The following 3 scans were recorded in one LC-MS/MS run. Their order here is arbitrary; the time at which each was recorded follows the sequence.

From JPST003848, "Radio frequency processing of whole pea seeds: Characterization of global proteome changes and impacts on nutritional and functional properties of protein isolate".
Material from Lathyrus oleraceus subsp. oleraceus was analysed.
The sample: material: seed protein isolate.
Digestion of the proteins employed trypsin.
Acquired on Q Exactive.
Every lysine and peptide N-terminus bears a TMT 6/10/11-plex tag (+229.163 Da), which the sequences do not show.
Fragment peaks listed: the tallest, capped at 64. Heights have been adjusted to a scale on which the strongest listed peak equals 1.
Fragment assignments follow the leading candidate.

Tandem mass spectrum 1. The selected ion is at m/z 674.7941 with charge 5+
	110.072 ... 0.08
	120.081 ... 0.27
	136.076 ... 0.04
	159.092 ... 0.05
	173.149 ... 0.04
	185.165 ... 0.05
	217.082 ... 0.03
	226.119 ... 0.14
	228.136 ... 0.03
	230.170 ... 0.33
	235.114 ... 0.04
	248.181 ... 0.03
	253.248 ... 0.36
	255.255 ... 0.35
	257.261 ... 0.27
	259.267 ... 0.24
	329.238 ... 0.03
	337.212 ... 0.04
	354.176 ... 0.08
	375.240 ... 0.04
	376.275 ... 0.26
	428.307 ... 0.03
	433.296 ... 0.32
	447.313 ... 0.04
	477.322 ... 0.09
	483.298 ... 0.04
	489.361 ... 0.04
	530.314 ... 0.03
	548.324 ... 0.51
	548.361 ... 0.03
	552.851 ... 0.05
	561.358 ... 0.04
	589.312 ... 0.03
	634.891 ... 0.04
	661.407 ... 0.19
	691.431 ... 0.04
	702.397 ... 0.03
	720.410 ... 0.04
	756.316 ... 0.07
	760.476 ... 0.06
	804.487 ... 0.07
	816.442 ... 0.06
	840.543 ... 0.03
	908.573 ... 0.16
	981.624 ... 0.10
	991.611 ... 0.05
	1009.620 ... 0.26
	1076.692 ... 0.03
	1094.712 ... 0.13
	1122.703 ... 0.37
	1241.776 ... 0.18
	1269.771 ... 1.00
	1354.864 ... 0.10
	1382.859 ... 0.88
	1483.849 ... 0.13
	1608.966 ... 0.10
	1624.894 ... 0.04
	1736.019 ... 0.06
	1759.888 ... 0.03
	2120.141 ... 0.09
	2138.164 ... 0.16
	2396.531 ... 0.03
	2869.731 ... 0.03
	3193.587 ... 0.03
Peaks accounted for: 376.275 [y1 +K]; 433.296 [y2 +G]; 548.324 [y3 +S(+27.99)]; 661.407 [y4 +L]; 760.476 [y5 +V]; 908.573 [b4]; 1009.620 [b5 +T]; 337.212 [b5(3+)]; 1122.703 [b6 +I]; 1269.771 [b7 +F]; 1382.859 [b8 +L]; 804.487 [b10(2+) +PQ]; 1736.019 [b11 +Q]; 2138.164 [b15]; 530.314 [y3-H2O]; 991.611 [b5-H2O]; 552.851 [b6-H2O(2+)]; 2120.141 [b15-H2O]; 981.624 [a5]; 1094.712 [a6]; 1241.776 [a7]; 1354.864 [a8]; 217.082 [internal TD]; 226.119 [internal PQ]; 354.176 [internal PQQ]; 110.072 [immonium H]; 120.081 [immonium F]; 230.170 [intact tag]
First choice: SKPHTIFLPQQTDADFILVVLS(+27.99)GK
Estimated confidence: fairly confident, 90%
tR = 79.9 min

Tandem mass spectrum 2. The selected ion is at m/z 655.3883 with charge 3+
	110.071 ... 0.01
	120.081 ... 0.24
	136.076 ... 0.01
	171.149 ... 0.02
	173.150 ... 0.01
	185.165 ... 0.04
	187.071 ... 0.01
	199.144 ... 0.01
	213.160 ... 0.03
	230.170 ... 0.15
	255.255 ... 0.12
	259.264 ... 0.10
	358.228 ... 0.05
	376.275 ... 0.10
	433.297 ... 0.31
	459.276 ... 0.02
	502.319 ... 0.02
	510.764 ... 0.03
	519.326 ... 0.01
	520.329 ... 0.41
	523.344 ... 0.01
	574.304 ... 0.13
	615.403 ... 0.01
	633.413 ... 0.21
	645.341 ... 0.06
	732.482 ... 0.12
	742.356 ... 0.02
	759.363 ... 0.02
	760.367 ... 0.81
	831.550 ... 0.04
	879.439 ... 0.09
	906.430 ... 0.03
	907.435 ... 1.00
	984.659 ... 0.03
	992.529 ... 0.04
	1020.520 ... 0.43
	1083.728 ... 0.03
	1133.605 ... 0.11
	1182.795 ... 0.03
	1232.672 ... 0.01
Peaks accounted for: 376.275 [y1 +K]; 433.297 [y2 +G]; 520.329 [y3 +S]; 633.413 [y4 +L]; 732.482 [y5 +V]; 831.550 [y6 +V]; 358.228 [b1 +Q]; 459.276 [b2 +T]; 574.304 [b3 +D]; 645.341 [b4 +A]; 760.367 [b5 +D]; 907.435 [b6 +F]; 1020.520 [b7 +I]; 1133.605 [b8 +L]; 1232.672 [b9 +V]; 502.319 [y3-H2O]; 615.403 [y4-H2O]; 742.356 [b5-H2O]; 879.439 [a6]; 992.529 [a7]; 171.149 [internal VV-CO]; 185.165 [internal LV-CO]; 187.071 [internal DA]; 199.144 [internal VV]; 213.160 [internal LV]; 120.081 [immonium F]; 230.170 [intact tag]
First choice: QTDADFILVVLSGK
Estimated confidence: confident, 99%
tR = 89.7 min

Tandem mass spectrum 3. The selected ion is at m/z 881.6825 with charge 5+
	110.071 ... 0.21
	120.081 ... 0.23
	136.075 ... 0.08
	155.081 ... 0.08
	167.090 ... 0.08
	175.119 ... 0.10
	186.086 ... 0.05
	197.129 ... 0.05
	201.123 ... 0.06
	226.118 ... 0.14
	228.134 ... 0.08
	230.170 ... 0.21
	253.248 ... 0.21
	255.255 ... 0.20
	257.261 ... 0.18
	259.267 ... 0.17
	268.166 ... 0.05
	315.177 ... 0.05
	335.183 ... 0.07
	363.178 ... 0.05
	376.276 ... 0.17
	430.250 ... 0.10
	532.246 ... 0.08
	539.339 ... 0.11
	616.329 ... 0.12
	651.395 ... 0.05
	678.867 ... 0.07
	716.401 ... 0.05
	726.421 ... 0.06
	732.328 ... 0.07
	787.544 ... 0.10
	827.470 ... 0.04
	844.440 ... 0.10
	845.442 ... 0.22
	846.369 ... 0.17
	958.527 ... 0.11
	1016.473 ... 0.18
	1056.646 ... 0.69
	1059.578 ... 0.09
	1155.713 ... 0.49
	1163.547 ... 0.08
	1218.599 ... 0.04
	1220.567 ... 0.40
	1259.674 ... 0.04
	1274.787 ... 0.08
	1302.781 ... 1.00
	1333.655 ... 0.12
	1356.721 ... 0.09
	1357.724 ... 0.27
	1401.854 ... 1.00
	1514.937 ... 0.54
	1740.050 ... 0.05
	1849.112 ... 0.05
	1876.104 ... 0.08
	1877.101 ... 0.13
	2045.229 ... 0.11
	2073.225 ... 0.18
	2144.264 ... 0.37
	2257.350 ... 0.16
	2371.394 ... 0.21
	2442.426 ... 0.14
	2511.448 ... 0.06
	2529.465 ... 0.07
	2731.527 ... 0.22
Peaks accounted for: 175.119 [y1 +R]; 532.246 [y4 +NNE]; 732.328 [y6 +AE]; 846.369 [y7 +N]; 1016.473 [y9 +GI]; 1163.547 [y10 +F]; 1220.567 [y11 +G]; 1333.655 [y12 +I]; 787.544 [b3 +KLS]; 1056.646 [b6 +PGD]; 1155.713 [b7 +V]; 1302.781 [b8 +F]; 1401.854 [b9 +V]; 1514.937 [b10 +I]; 1740.050 [b13 +PAG]; 1877.101 [b14 +H]; 2073.225 [b16 +PV]; 2144.264 [b17 +A]; 2257.350 [b18 +I]; 2371.394 [b19 +N]; 2442.426 [b20 +A]; 2529.465 [b21 +S]; 2731.527 [b23 +SD]; 2511.448 [b21-H2O]; 1274.787 [a8]; 1849.112 [a14]; 2045.229 [a16]; 155.081 [internal PG]; 186.086 [internal NA]; 197.129 [internal PV]; 201.123 [internal LS]; 226.118 [internal PAG]; 228.134 [internal IN]; 268.166 [internal PVA]; 363.178 [internal PAGH]; 110.071 [immonium H]; 120.081 [immonium F]; 230.170 [intact tag]
First choice: KLSPGDVFVIPAGHPVAINASSDLNLIGFGINAENNER
Estimated confidence: confident, 99%
tR = 83.5 min